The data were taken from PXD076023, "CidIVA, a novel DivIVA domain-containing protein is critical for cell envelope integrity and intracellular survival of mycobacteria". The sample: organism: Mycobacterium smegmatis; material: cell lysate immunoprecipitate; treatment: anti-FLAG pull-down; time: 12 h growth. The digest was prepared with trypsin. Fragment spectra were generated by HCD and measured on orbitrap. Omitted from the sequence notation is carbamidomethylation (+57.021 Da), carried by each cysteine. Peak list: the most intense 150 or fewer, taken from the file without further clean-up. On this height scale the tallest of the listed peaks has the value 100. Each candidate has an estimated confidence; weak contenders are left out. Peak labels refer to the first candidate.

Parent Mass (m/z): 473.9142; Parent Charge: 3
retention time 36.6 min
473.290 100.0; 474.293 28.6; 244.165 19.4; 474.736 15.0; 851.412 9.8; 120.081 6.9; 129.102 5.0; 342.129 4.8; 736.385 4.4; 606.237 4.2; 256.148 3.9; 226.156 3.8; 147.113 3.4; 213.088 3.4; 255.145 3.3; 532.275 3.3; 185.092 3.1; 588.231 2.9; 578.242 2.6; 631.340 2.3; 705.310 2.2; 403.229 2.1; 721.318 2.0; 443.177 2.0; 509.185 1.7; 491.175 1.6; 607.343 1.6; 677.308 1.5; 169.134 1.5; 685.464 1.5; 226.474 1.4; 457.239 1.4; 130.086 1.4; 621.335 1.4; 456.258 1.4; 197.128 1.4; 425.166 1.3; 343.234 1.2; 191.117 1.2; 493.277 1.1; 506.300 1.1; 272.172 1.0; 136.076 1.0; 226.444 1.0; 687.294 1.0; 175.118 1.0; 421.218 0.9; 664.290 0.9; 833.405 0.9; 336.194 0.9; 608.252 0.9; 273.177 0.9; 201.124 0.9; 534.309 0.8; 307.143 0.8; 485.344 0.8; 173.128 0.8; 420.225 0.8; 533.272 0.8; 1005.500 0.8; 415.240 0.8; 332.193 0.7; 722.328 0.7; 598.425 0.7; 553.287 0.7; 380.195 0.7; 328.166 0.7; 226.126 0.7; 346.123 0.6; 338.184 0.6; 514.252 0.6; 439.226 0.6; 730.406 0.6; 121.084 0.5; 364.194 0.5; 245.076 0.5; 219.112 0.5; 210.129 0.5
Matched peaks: 147.11 y1 | 332.19 y3 | 403.23 y4 | 532.28 y5 | 631.34 y6 | 730.41 y7 | 1005.50 y10 | 219.11 b2 | 129.10 y1-H2O | 130.09 y1-NH3 | 191.12 a2 | 120.08 imm F | 121.08 imm F iso1
First choice: FAPVMGSVVEAANK
Est. probability: 99%
Mass error: -1.4 ppm
Explained intensity: 10%
Cleavages seen: 8 of 13
Looks chimeric with: SLHTLFGDELCK (3+), giving 201.12 b2 | 307.14 y2 | 338.18 b3 | 420.23 y3 | 439.23 b4 | 721.32 y6